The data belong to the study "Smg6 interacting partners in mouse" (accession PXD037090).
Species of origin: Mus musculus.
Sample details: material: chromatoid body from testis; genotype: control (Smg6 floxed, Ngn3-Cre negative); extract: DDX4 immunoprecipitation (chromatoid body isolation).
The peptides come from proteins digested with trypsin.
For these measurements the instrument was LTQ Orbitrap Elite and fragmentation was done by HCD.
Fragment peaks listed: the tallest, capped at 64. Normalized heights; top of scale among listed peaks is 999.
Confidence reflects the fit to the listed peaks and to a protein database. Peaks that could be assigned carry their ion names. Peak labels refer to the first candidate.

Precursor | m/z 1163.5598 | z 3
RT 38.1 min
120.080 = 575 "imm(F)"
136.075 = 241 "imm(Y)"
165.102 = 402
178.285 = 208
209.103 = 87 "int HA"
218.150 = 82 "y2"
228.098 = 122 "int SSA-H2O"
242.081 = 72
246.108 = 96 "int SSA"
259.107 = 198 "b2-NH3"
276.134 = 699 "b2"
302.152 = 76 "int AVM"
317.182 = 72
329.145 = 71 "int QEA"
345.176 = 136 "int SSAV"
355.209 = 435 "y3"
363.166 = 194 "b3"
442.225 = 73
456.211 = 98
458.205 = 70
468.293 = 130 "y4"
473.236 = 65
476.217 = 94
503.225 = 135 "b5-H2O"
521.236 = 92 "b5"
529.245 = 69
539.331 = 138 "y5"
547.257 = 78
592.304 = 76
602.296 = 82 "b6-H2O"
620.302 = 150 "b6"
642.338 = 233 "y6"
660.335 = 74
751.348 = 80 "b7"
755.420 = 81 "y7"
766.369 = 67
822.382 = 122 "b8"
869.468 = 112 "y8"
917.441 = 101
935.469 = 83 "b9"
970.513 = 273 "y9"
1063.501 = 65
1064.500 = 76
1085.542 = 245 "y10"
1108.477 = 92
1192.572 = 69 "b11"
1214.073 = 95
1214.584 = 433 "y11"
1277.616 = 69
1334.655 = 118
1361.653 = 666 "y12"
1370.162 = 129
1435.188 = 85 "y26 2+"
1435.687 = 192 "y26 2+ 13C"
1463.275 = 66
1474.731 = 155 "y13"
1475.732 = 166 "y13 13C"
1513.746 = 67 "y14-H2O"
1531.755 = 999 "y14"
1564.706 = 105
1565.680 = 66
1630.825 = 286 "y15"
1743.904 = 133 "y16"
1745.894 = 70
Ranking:
#1 FQSSAVMALQEACESYLVGLFEDTNLCAIHAK (99%)
Mods: none
Formula: C153H238N38O49S3
Mass error: +3.3 ppm
Backbone bonds with an ion: 23 of 31
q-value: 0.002
Protein's organism: Mus musculus
Neutral mass: 3487.658 Da